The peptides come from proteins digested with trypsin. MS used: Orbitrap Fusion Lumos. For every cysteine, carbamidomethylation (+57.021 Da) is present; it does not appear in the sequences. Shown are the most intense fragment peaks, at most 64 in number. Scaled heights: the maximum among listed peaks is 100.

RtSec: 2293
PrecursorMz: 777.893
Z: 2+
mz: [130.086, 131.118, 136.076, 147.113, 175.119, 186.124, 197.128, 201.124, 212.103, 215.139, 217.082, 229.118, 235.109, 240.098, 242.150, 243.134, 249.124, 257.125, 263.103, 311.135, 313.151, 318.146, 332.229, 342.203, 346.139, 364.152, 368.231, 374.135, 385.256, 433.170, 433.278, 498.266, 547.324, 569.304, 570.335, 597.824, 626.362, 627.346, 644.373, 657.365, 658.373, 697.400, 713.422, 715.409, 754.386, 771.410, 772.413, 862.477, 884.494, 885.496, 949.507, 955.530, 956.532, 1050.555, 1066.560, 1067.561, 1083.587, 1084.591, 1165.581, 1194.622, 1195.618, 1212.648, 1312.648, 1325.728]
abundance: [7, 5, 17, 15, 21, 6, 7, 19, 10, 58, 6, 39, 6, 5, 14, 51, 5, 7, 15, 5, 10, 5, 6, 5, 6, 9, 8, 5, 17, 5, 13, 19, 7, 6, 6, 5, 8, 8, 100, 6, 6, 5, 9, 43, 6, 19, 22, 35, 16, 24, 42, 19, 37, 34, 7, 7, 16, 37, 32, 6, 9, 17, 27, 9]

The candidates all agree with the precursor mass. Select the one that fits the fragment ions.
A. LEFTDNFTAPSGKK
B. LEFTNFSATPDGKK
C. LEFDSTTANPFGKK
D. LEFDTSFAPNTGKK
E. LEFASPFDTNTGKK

D, which is LEFDTSFAPNTGKK. Looking at matched b and y ions, we get 6 for A, 5 for B, 7 for C, 12 for D and 7 for E.

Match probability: 99%
Labelled peaks:
147.113,y1+
332.229,y3+
433.278,y4+
547.324,y5+
644.373,y6+
715.409,y7+
862.477,y8+
949.507,y9+
1050.555,y10+
1165.581,y11+
1312.648,y12+
243.134,b2+
130.086,y1-NH3+
626.362,y6-H2O+
627.346,y6-NH3+
697.400,y7-H2O+
215.139,a2+
186.124,internal GK
212.103,internal PN
217.082,internal DT
235.109,internal SF
263.103,internal FD
313.151,internal PNT
346.139,internal FDT-H2O
364.152,internal FDT
498.266,internal PNTGK